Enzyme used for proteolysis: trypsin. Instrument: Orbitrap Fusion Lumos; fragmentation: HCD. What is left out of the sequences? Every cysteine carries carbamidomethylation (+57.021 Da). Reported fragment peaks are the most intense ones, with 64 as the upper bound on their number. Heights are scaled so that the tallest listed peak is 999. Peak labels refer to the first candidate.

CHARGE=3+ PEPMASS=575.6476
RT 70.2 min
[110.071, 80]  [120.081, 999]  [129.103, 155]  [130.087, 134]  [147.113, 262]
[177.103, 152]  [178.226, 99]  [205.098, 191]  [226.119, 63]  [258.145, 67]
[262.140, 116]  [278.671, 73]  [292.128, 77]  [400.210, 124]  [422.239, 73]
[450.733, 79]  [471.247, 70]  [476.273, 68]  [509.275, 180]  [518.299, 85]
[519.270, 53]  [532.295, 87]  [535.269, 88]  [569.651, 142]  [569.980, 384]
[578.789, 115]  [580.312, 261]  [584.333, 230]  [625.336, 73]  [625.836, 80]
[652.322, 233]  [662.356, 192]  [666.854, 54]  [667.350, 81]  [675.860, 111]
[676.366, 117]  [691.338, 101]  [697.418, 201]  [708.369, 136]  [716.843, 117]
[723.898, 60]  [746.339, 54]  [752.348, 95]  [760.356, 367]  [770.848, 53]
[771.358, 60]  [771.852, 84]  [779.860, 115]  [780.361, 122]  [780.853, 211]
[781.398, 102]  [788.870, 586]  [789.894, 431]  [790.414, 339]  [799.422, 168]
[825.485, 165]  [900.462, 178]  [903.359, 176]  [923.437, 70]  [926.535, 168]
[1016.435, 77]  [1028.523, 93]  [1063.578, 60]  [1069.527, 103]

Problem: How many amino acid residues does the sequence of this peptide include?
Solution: 13 amino acid residues.

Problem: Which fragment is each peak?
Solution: 110.071 -> H immonium, 129.103 -> y1-H2O, 130.087 -> y1-NH3, 147.113 -> y1, 262.140 -> y2, 400.210 -> y6++, 450.733 -> y7++, 471.247 -> b3, 476.273 -> y4, 532.295 -> b8++, 569.651 -> precursor-H2O+++, 569.980 -> precursor-NH3+++, 584.333 -> b4, 625.336 -> b9++, 625.836 -> b9++ iso1, 662.356 -> y5, 666.854 -> b10-H2O++, 667.350 -> b10-NH3++, 675.860 -> b10++, 676.366 -> b10++ iso1, 697.418 -> b5, 723.898 -> b11-NH3++, 781.398 -> y6-H2O, 799.422 -> y6, 825.485 -> b6, 900.462 -> y7, 926.535 -> b7, 1028.523 -> y8, 1063.578 -> b8

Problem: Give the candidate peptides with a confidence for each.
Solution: RQWLLQTHWTLDK
Estimated confidence: almost certain